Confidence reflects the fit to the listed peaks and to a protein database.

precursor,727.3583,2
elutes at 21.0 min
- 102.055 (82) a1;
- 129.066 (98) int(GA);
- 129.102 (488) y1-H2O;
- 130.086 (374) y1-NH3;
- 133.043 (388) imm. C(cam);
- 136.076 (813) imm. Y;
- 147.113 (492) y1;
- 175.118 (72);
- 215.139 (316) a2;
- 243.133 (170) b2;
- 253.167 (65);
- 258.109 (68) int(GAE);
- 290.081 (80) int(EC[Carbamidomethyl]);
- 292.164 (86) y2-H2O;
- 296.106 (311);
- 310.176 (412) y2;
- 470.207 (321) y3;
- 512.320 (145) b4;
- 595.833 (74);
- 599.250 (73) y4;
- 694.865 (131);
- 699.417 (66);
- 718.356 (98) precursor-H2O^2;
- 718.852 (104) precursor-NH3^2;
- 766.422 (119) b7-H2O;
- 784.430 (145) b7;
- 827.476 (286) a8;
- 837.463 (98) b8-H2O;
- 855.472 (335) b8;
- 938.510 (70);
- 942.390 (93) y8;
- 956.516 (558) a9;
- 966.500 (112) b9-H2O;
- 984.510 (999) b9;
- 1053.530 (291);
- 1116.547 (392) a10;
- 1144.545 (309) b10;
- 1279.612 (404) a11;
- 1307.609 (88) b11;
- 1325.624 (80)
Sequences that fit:
* ELLRSQGAEC[Carbamidomethyl]YK - 99%
Modified residues: carbamidomethylation on C10 | Calculated monoisotopic mass: 1452.7031 Da | Mass error: -0.7 ppm | Matched intensity: 88% | Precursor neutral mass: 1452.702 Da

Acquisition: Conditions of this sample: run type: standard. Peptide fragmentation: HCD. These are synthetic peptides, not a digest.